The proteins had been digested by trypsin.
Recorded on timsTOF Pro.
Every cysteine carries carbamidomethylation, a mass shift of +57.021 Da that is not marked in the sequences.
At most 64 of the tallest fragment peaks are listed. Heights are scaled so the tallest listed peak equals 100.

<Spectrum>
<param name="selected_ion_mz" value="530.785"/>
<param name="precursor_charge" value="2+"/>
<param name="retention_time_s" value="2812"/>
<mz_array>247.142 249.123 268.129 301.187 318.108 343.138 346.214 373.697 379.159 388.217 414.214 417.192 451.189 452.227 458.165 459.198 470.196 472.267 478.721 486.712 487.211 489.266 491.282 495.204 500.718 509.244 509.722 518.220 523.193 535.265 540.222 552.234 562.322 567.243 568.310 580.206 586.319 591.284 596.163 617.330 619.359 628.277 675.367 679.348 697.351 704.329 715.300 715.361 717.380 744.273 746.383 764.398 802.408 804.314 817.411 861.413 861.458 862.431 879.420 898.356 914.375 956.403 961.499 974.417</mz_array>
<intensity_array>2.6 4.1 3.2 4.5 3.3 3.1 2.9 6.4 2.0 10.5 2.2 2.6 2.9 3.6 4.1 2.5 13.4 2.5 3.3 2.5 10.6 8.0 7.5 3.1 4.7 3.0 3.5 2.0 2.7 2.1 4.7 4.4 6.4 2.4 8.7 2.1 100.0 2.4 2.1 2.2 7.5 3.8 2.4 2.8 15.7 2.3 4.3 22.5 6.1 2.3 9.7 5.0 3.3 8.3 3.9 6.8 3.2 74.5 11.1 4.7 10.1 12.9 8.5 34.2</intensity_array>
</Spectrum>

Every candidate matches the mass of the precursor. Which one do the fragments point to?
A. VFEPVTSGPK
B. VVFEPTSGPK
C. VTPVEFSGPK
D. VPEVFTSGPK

Candidate B, VVFEPTSGPK. Ion types: b and y; matched: 6 for A, 9 for B, 4 for C and 5 for D.

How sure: 99%
Assignments:
m/z 301.19: y3+
m/z 346.21: b3+
m/z 388.22: y4+
m/z 489.27: y5+
m/z 568.31: y6-H2O+
m/z 586.32: y6+
m/z 697.35: y7-H2O+
m/z 715.36: y7+
m/z 817.41: b8+
m/z 862.43: y8+
m/z 961.50: y9+